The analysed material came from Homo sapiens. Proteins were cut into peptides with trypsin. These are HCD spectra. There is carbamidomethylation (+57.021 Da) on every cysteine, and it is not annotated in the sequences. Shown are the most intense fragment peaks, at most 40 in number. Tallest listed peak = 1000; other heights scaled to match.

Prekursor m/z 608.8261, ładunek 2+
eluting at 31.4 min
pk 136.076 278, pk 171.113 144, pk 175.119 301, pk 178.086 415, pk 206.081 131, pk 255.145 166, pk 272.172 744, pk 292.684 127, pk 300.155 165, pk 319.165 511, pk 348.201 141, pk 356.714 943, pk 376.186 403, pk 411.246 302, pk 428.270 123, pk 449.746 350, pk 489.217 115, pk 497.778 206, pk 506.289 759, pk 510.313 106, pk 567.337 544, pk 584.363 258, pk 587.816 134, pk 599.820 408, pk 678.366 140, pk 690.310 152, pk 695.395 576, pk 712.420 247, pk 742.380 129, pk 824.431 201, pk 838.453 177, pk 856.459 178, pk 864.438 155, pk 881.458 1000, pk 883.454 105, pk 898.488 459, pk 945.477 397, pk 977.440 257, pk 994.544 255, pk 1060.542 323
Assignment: [+42.0106]-YLGEQGVRPR (confidence 99%)
PTMs: acetylation on the N-terminus
Formula: C53H85N17O16
Theoretical neutral mass: 1215.6360 Da
Share of listed intensity explained: 86%
Organism: Homo sapiens
Precursor neutral mass: 1215.638 Da
Fragment ions: Y immonium (136.08) | int LG (171.11) | y(1) (175.12) | a(1) (178.09) | b(1) (206.08) | y(2)-NH3 (255.15) | y(2) (272.17) | y(5)(2+) (292.68) | int LGE (300.16) | b(2) (319.17) | y(6)-NH3(2+) (348.20) | y(6)(2+) (356.71) | b(3) (376.19) | y(3)-NH3 (411.25) | y(3) (428.27) | y(8)(2+) (449.75) | y(9)-NH3(2+) (497.78) | y(9)(2+) (506.29) | y(4)-NH3 (510.31) | y(5)-NH3 (567.34) | y(5) (584.36) | precursor-H2O(2+) (599.82) | b(6) (690.31) | y(6)-NH3 (695.40) | y(6) (712.42) | y(7)-NH3 (824.43) | y(8)-NH3 (881.46) | y(8) (898.49) | b(8) (945.48) | y(9)-NH3 (994.54)